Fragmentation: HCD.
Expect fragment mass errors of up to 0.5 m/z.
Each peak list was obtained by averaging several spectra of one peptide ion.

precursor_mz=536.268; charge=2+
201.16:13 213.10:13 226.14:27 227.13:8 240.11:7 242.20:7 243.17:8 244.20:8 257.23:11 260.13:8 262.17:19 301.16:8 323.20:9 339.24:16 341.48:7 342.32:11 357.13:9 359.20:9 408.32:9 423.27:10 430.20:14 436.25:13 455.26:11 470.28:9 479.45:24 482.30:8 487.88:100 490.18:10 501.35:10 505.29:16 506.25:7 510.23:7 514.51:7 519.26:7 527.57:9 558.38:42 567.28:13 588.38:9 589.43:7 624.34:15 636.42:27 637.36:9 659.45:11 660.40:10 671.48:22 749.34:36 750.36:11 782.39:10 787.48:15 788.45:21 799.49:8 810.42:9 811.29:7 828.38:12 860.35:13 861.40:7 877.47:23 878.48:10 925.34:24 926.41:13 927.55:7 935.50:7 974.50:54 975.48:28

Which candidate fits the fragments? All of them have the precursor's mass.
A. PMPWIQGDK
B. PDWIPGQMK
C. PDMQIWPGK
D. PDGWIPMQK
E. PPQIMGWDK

PPQIMGWDK, candidate E. b and y ions with a match: 5 for A, 5 for B, 7 for C, 5 for D and 13 for E.

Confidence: 99%
Identified fragments: y_2 262.17 | b_3 323.20 | a_4 408.32 | y_3-H2O or y_7-H2O 2+ 430.20 | b_4 436.25 | y_8 2+ 487.88 | y_4 505.29 | y_4 M+1 506.25 | precursor-H2O 2+ 527.57 | b_5 567.28 | b_6 624.34 | y_5 636.42 | y_5 M+1 637.36 | y_6 749.34 | y_6 M+1 750.36 | a_7 782.39 | b_7 810.42 | y_7 877.47 | y_7 M+1 878.48 | y_8 974.50 | y_8 M+1 975.48